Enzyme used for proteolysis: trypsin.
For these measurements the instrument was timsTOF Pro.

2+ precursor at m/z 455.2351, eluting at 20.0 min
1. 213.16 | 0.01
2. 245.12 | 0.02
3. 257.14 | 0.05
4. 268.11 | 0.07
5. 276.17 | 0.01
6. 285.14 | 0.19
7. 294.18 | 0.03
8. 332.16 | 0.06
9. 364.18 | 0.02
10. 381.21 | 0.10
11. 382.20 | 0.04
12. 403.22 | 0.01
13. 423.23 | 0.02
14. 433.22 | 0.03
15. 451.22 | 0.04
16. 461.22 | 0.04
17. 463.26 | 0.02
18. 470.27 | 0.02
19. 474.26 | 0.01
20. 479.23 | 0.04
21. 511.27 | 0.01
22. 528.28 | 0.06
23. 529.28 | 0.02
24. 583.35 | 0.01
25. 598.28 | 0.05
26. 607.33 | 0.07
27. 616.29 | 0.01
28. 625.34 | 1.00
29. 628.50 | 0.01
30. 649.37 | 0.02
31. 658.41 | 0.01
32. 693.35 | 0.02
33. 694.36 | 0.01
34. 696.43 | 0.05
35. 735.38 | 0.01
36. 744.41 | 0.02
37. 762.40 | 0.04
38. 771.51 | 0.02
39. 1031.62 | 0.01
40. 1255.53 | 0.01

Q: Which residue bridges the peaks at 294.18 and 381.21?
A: Subtraction gives 87.03, which matches the residue mass of serine (S) (87.03).

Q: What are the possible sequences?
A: FHPFSFK (near certain)

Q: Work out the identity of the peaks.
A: {"625.34": "y5", "285.14": "b2", "381.21": "y3", "607.33": "y5-H2O", "332.16": "internal PFS", "528.28": "y4", "598.28": "b5-H2O", "257.14": "a2", "479.23": "internal PFSF", "762.40": "y6", "294.18": "y2", "364.18": "b3-H2O", "276.17": "y2-H2O", "616.29": "b5"}

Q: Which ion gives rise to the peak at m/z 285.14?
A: That's b2 at m/z 285.14, in other words the first 2 residues (FH), charge 1+.

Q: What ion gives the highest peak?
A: The identity of the m/z 625.34 peak is y5: the last 5 residues (PFSFK), charge 1+.

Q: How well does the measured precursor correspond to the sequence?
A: The calculated value is m/z 455.2345, and the resulting error is +1.3 ppm.